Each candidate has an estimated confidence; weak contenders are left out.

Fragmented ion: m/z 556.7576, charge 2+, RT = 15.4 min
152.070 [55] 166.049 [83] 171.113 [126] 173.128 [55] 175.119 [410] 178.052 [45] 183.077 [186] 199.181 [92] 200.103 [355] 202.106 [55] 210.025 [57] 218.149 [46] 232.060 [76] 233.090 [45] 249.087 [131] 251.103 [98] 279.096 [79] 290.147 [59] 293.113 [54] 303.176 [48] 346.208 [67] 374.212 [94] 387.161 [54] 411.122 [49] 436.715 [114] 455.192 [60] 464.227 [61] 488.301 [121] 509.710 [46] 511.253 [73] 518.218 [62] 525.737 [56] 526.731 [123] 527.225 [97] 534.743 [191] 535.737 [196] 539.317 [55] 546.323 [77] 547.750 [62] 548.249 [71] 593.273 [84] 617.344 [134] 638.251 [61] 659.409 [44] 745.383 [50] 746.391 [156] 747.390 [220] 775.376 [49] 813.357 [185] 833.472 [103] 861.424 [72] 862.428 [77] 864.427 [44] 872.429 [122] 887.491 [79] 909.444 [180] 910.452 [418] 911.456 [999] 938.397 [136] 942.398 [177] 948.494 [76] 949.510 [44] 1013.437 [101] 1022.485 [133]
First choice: VAEGYEMASR (99%)
PTMs: none; Monoisotopic mass: 1111.4968 Da; Share of listed intensity explained: 19%; Bond coverage: 6 of 9; Measured neutral mass: 1111.501 Da
Peaks accounted for: 171.113 [b2], 175.119 [y1], 464.227 [y4], 547.750 [precursor-H2O++], 548.249 [precursor-H2O++ M+1], 593.273 [y5], 813.357 [y7], 938.397 [b9], 942.398 [y8], 1013.437 [y9]

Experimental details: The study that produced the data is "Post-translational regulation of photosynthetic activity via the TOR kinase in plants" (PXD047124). Sample species: Nicotiana benthamiana. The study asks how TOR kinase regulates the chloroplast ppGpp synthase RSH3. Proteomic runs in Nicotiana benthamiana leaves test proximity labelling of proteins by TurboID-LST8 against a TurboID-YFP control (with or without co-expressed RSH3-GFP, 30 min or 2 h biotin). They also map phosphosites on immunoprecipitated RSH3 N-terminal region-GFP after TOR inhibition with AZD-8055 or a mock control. Sample conditions: material: leaf; treatment: biotin labelling; time: 30 min; extract: streptavidin enrichment of biotinylated proteins. The protease here was trypsin. These are HCD spectra acquired on Q Exactive.